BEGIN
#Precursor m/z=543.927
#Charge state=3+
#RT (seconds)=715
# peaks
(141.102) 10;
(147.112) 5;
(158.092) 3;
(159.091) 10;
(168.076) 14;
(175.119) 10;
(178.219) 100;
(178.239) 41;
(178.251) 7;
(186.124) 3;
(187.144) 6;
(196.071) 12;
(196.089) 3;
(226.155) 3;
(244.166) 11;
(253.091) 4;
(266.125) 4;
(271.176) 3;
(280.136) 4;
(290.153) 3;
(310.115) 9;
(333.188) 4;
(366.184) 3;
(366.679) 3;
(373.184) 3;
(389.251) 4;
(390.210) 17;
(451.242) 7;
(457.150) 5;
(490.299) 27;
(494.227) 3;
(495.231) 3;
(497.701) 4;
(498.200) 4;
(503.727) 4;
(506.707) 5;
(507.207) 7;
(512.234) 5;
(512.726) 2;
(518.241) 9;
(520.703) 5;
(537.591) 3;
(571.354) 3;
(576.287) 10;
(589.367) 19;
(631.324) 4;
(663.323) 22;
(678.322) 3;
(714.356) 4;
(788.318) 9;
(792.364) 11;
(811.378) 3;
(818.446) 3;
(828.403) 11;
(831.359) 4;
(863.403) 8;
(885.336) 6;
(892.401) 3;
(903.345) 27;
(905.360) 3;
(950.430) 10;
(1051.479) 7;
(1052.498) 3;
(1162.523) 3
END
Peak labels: y1 (175.119); y3 (333.188); y4 (390.210); y5 (576.287); y6 (663.323); y7 (792.364); y8 (863.403); y9 (950.430); y10 (1051.479); b1 (186.124); b4 (451.242); b5^2 (290.153); y1-17 (158.092); y4-17 (373.184); y5-17^2 (280.136); y11-17 (1162.523); internal AGH (266.125); Imm-W (159.091)
Proposed peptide: [Carbamidomethyl]-KAGHQTSAESWGTGR
How sure: 60%
Also possible: K[Carbamidomethyl]AGHQTSAESWGTGR (25%)

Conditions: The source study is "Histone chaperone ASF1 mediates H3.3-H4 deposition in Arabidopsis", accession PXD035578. The sample under study is from Arabidopsis thaliana. Sample conditions: strain: Col-0; method: IP-MS, 140 min gradient, Orbitrap. The enzyme used for digestion was trypsin. Precursors were fragmented using HCD.